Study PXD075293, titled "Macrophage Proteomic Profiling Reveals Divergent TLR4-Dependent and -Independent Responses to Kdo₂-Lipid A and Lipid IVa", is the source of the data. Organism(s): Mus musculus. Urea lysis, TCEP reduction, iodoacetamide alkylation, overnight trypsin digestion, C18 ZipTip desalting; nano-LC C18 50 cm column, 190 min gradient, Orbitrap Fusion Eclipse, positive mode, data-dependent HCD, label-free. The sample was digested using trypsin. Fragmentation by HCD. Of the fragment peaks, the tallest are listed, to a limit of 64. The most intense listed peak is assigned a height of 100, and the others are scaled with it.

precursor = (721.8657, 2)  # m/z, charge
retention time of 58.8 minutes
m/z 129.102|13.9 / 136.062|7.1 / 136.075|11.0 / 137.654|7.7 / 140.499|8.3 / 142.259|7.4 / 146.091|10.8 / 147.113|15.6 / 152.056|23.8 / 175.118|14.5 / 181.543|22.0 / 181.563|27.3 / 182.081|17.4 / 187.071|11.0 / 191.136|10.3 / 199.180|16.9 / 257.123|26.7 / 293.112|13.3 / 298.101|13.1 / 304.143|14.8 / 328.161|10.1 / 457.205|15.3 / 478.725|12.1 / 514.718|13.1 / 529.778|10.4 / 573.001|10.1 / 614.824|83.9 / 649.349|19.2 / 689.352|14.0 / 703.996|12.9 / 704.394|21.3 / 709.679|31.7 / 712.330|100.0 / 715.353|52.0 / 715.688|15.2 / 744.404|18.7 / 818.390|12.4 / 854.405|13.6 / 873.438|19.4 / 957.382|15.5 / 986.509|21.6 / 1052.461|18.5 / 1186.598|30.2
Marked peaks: 175.118 = y1, 744.404 = y6, 873.438 = y7, 986.509 = y8, 1186.598 = y10, 257.123 = b2, 328.161 = b3, 457.205 = b4
Top candidate: (+57.02)-AQAELEAQELQR
Assignment confidence: 0.70